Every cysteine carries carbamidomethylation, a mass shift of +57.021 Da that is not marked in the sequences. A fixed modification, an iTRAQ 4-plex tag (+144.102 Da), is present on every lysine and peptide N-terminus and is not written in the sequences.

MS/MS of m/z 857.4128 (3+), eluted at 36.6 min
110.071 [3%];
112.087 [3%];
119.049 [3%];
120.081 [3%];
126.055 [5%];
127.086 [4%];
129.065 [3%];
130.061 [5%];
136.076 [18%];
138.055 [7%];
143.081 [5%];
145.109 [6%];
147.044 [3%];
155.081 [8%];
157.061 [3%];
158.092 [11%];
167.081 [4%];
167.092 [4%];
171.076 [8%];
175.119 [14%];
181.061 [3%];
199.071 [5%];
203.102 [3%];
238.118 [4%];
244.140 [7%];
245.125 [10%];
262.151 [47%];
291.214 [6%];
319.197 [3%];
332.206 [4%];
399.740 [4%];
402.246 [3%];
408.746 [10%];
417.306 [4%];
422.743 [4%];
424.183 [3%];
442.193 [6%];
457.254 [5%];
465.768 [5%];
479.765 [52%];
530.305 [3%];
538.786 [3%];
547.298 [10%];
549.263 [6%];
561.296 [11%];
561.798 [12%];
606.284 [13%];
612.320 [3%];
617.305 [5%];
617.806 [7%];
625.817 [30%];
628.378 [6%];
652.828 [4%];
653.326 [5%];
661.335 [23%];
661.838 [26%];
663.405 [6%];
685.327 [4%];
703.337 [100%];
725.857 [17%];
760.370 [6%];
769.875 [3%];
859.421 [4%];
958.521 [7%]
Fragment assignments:
703.337 y7
479.765 b5^2
262.151 y2
625.817 b7^2
661.838 b8^2+i
661.335 b8^2
136.076 immonium Y
725.857 b9^2
175.119 y1
606.284 y6
561.798 b6^2+i
561.296 b6^2
158.092 y1-NH3
245.125 y2-NH3
155.081 internal PG
958.521 b5
244.140 y2-H2O
617.806 b7-NH3^2+i
442.193 internal PGTAD
663.405 b3-H2O
145.109 tag ion
760.370 b10-H2O^2
549.263 y5
653.326 b8-NH3^2+i
617.305 b7-NH3^2
417.306 b1
332.206 b3-H2O^2
127.086 internal PG-CO
685.327 y7-H2O
652.828 b8-NH3^2
859.421 y9
422.743 b4^2
112.087 immonium R-NH3
Proposed sequence: KYTYNYEAESSSGVPGTADSR
Confidence: confident
Modifications: only the fixed ones
Chemical formula: C105[13C]6H168N28[15N]2O40
Matched intensity: 77%
Bond coverage: 13 of 20
Protein: Apolipoprotein B-100 (APOB, P04114)
Organism: Homo sapiens
Observed mass: 2569.217 Da

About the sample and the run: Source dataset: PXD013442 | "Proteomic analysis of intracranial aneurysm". Organism(s): Homo sapiens. Sample conditions: material: brain vessel tissue; groups in itraq mix: control and three intracranial aneurysm subgroups (pooled). For digestion, trypsin was used. Instrument and fragmentation method: LTQ Orbitrap, HCD.